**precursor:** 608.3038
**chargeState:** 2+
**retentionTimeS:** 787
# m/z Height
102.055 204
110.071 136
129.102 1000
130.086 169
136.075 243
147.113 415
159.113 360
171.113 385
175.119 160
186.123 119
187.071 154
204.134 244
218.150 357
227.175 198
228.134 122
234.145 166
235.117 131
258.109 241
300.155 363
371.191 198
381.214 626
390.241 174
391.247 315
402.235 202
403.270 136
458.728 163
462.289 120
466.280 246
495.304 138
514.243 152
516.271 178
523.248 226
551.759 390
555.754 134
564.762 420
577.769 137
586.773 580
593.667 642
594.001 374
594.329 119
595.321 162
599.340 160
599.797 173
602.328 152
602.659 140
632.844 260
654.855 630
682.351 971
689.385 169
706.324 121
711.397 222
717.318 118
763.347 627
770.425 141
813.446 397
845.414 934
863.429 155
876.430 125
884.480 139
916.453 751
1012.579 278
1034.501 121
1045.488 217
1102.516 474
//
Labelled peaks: 147.11 = y1, 466.28 = y3, 595.32 = y4, 682.35 = y5, 845.41 = y6, 916.45 = y7, 458.73 = y7^2, 1045.49 = y8, 523.25 = y8^2, 1102.52 = y9, 551.76 = y9^2, 171.11 = b2, 300.16 = b3, 371.19 = b4, 129.10 = y1-H2O, 130.09 = y1-NH3, 514.24 = y8-H2O^2, 599.80 = precursor-NH3^2, 258.11 = int(GEA), 102.06 = imm(E), 136.08 = imm(Y)
Best hit: LGEAYSEYRK
ID confidence: 99%
Mods: none; Intensity explained: 44%; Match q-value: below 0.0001; Protein match: Tetratricopeptide TPR_2 repeat protein (Amuc_1240, B2URI0); Organism: Akkermansia muciniphila; Order not fixed by the main ion series: Y8-R9

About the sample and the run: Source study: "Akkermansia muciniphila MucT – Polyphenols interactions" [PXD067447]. Sample source (organism): Akkermansia muciniphila ATCC BAA-835. The study examines how the gut bacterium Akkermansia muciniphila MucT adapts at the proteome level to dietary proanthocyanidins, with attention to iron acquisition and xenosiderophore uptake. Cultures were grown in basal medium with cranberry PACs, grape skin PACs, urolithin A or a vehicle control, in triplicate, and harvested after 12 and 21 hours. Cleavage enzyme: trypsin. The instrument was Orbitrap Exploris 480, and the fragmentation method was HCD.